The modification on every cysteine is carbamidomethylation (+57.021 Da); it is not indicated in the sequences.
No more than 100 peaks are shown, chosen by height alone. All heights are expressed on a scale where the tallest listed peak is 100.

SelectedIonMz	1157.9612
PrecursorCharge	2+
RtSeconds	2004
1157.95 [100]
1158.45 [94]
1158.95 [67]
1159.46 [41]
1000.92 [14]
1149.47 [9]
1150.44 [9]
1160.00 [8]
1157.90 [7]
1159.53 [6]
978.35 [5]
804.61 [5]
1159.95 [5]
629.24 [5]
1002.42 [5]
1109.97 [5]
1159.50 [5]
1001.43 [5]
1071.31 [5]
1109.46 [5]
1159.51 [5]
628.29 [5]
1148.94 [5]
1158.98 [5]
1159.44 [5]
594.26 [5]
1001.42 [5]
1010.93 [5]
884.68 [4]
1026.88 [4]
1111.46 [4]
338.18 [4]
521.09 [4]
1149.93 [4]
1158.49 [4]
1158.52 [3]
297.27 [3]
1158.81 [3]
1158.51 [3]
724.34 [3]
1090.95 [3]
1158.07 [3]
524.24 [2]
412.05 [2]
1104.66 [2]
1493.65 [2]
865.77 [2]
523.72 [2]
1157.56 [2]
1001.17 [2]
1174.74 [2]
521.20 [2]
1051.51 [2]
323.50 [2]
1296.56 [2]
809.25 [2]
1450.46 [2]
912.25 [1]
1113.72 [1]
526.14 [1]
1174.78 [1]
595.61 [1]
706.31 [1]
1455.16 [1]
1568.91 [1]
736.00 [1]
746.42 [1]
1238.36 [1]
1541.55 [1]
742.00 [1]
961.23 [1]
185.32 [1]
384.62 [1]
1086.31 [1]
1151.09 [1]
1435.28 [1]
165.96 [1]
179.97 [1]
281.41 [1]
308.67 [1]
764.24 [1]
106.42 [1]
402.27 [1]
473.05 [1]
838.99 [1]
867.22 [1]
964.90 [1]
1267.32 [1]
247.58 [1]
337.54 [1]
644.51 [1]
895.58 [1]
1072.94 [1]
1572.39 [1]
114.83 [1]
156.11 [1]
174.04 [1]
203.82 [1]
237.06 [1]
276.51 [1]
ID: GPVSGTEPEPVY[Phospho]S[Phospho]MEAADYR 0.50
Peak assignments:
* 1157.95 = p²⁺
* 1158.45 = p²⁺ isotope
* 628.29 = b7
* 1148.94 = p-H2O²⁺
* 338.18 = y2
* 724.34 = y6
* 524.24 = y4
* 706.31 = y6-H2O

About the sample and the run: This sample is of Homo sapiens origin. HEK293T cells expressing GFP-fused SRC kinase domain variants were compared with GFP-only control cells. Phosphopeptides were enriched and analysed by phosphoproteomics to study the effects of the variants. Conditions of this sample: strain: HEK293T; material: cell lysate; extract: TiO2 phosphopeptide enrichment. Digest: trypsin.